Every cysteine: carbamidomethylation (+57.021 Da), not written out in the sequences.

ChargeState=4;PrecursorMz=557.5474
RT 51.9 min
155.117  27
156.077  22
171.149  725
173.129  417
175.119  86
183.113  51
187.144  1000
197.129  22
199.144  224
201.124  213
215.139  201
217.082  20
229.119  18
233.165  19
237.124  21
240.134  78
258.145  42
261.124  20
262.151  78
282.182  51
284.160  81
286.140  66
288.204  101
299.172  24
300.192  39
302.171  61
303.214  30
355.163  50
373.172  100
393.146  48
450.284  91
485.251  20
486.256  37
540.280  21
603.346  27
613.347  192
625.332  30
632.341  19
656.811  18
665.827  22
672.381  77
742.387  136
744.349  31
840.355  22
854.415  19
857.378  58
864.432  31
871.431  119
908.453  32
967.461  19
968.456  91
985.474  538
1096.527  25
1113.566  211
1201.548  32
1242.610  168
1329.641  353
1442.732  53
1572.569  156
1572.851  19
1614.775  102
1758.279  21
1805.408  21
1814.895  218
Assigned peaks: {"int(TL-CO)": 187.144, "a2+": 171.149, "y7+": 985.474, "int(VT-CO)": 173.129, "y10+": 1329.641, "b2+": 199.144, "y15+": 1814.895, "int(VT)": 201.124, "y8+": 1113.566, "int(TL)": 215.139, "y4+": 613.347, "y9+": 1242.610, "y5+": 742.387, "y6+": 871.431, "y13+": 1614.775, "int(SLGD)": 373.172, "y3+": 450.284, "y7-NH3+": 968.456, "int(TLS-H2O)": 284.160, "int(EK-H2O)": 240.134, "int(LGD)": 286.140, "int(TLS)": 302.171, "y11+": 1442.732, "int(VT-H2O)": 183.113, "b3-H2O+": 282.182, "int(EK)": 258.145, "b3+": 300.192, "y14++": 864.432, "y2+": 303.214, "int(TL-H2O)": 197.129, "int(SE)": 217.082, "y7-H2O+": 967.461, "int(DL)": 229.119, "y10-NH3++": 656.811}
Top hit: VVTLSLGDLSEKNEEYFRK
Confidence: very strong, 99%
Cleavages seen: 15 of 18 | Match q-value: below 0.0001 | Source protein: Small ribosomal subunit protein eS1 (G4M051) | Position in protein: 66-84 | Protein's organism: Schistosoma mansoni | Precursor neutral mass: 2226.160 Da | Residues the ladder does not order: G7-D8, R18-K19

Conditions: The sample is from Schistosoma mansoni. Digestion protease: trypsin.